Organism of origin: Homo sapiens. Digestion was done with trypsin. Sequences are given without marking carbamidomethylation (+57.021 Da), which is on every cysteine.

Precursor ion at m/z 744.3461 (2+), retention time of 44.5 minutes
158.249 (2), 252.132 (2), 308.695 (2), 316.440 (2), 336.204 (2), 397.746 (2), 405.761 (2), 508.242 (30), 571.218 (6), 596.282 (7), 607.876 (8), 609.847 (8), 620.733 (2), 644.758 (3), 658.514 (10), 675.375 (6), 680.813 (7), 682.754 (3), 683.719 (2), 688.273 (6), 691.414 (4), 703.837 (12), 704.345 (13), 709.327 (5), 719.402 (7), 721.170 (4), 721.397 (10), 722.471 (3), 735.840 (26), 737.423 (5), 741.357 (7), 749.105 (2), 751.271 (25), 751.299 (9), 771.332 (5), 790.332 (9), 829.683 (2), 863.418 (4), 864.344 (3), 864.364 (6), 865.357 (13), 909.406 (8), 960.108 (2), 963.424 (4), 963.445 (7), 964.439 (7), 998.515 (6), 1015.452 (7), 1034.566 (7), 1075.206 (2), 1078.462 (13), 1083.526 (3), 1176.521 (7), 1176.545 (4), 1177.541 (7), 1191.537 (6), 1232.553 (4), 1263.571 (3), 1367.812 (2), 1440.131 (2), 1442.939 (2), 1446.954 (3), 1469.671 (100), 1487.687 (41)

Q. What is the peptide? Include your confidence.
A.
1. QPALDVLY[Phospho]DVM[Oxidation]K (0.99)

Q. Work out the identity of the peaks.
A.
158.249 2 ?
252.132 2 ?
308.695 2 ?
316.440 2 ?
336.204 2 ?
397.746 2 ?
405.761 2 ?
508.242 30 y4
571.218 6 int DVLY[Phospho]
596.282 7 y9 2+
607.876 8 ?
609.847 8 ?
620.733 2 ?
644.758 3 ?
658.514 10 ?
675.375 6 ?
680.813 7 ?
682.754 3 ?
683.719 2 ?
688.273 6 ?
691.414 4 ?
703.837 12 ?
704.345 13 ?
709.327 5 ?
719.402 7 b7-H2O
721.170 4 ?
721.397 10 ?
722.471 3 ?
735.840 26 parent-NH3 2+
737.423 5 b7
741.357 7 ?
749.105 2 ?
751.271 25 y5
751.299 9 ?
771.332 5 ?
790.332 9 ?
829.683 2 ?
863.418 4 ?
864.344 3 ?
864.364 6 y6
865.357 13 ?
909.406 8 ?
960.108 2 ?
963.424 4 y7
963.445 7 ?
964.439 7 ?
998.515 6 ?
1015.452 7 ?
1034.566 7 ?
1075.206 2 ?
1078.462 13 y8
1083.526 3 ?
1176.521 7 ?
1176.545 4 b10-H2O
1177.541 7 b10-NH3
1191.537 6 y9
1232.553 4 ?
1263.571 3 ?
1367.812 2 ?
1440.131 2 ?
1442.939 2 ?
1446.954 3 ?
1469.671 100 ?
1487.687 41 parent